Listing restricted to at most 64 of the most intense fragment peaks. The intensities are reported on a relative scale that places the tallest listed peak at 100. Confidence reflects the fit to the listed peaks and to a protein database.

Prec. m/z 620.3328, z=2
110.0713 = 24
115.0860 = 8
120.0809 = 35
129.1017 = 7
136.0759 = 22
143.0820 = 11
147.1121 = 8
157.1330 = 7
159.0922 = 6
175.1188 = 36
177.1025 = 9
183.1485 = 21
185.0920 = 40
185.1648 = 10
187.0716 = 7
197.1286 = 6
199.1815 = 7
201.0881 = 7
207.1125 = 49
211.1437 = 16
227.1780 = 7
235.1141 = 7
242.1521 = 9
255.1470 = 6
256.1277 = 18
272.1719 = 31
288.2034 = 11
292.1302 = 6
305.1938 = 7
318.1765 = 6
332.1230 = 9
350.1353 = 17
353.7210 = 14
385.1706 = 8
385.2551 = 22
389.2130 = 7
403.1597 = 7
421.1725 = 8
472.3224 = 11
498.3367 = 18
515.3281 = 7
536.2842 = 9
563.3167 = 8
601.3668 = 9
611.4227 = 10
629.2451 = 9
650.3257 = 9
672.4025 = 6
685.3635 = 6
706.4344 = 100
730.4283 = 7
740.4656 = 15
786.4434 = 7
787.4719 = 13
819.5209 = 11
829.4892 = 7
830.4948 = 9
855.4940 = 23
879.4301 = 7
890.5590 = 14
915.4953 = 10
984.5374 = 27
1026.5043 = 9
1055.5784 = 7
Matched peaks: 175.12: y1 +R, 272.17: y2 +P, 385.26: y3 +L, 498.34: y4 +L, 611.42: y5 +L, 740.47: y6 +E, 855.49: y7 +D, 984.54: y8 +E, 1055.58: y9 +A, 185.09: b2 +(ac)-AA, 256.13: b3 +A, 385.17: b4 +E, 629.25: b6 +DE, 255.15: y2-NH3
Sequence: (ac)-AAAEDELLLPR
Confidence: 99%
Modifications: acetylation on the N-terminus
Monoisotopic mass: 1238.6507 Da
Matched intensity: 30%
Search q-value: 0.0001
Neutral mass: 1238.651 Da
Order not fixed by the main ion series: A1-A2

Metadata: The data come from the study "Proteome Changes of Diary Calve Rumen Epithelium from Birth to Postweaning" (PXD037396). Material from Bos taurus was analysed. Recorded for this sample: strain: Holstein; material: rumen epithelium. The protease used was trypsin. The mass spectrometer used was Q Exactive HF, with HCD as the fragmentation method.